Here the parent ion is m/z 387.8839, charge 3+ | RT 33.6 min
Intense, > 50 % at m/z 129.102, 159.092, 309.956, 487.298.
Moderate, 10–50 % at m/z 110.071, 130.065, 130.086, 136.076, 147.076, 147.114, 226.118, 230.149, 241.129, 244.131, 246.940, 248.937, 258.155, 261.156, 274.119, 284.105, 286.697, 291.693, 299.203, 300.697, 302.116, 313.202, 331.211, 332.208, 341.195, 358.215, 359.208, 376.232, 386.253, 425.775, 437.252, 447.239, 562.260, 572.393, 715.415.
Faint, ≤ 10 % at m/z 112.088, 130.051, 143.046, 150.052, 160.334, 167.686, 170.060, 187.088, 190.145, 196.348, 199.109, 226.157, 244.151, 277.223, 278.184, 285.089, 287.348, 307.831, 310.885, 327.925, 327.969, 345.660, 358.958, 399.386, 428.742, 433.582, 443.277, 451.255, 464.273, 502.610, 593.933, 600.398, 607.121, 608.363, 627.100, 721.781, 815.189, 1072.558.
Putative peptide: TRTKIDWNK
Match probability: 99%
Competing matches: nothing close
Modified residues: none
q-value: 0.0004
Neutral mass: 1160.630 Da
Peaks accounted for:
- 147.11: y1
- 261.16: y2
- 447.24: y3
- 562.26: y4
- 258.16: b2
- 359.21: b3
- 487.30: b4
- 244.15: b4(2+)
- 600.40: b5
- 300.70: b5(2+)
- 715.42: b6
- 358.22: b6(2+)
- 451.26: b7(2+)
- 129.10: y1-18
- 130.09: y1-17
- 244.13: y2-17
- 241.13: b2-17
- 341.20: b3-18
- 291.69: b5-18(2+)
- 331.21: a3
- 572.39: a5
- 386.25: int. RTK
- 112.09: imm R-17
- 159.09: imm W

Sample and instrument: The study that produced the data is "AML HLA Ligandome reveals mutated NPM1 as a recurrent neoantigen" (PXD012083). The material is from Homo sapiens. Conditions of this sample: material: peripheral blood mononuclear cells; clinical group: acute myeloid leukemia; extract: HLA-bound peptides (immunoprecipitation). These peptides were analyzed without prior protease digestion. Fragmented using HCD.